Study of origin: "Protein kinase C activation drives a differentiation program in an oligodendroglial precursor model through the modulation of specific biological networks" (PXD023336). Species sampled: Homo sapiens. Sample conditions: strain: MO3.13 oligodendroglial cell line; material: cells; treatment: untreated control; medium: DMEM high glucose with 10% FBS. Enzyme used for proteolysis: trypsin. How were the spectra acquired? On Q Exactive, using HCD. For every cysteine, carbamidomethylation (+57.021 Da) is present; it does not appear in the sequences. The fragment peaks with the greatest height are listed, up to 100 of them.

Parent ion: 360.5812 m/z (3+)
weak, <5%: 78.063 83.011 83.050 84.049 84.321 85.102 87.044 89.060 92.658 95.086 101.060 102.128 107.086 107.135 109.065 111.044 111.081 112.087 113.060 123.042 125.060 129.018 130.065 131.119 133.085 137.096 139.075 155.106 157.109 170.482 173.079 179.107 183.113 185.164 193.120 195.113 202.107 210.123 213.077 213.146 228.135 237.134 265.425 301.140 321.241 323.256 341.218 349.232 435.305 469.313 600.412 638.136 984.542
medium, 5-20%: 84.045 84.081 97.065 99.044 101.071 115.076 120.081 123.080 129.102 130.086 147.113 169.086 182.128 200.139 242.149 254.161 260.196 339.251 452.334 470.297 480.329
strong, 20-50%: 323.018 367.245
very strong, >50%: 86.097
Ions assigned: 84.045 -> immonium Q-NH3, 84.081 -> immonium K-NH3, 86.097 -> immonium L/I, 101.071 -> immonium Q, 112.087 -> immonium R-NH3, 129.102 -> y1-H2O, 130.086 -> y1-NH3, 147.113 -> y1, 200.139 -> int QV-CO, 228.135 -> int QV, 237.134 -> b2-NH3, 242.149 -> int LQ, 254.161 -> b2, 260.196 -> y2, 339.251 -> a3, 341.218 -> int LQV, 349.232 -> b3-H2O, 367.245 -> b3, 452.334 -> a4, 469.313 -> y4-H2O, 470.297 -> y4-NH3, 480.329 -> b4, 600.412 -> y5
Interpretation: RPLLLQVLK, confident, 99%
PTMs: none
Organism: Homo sapiens
Observed mass: 1078.722 Da
Residues the ladder does not order: R1-P2, L5-V7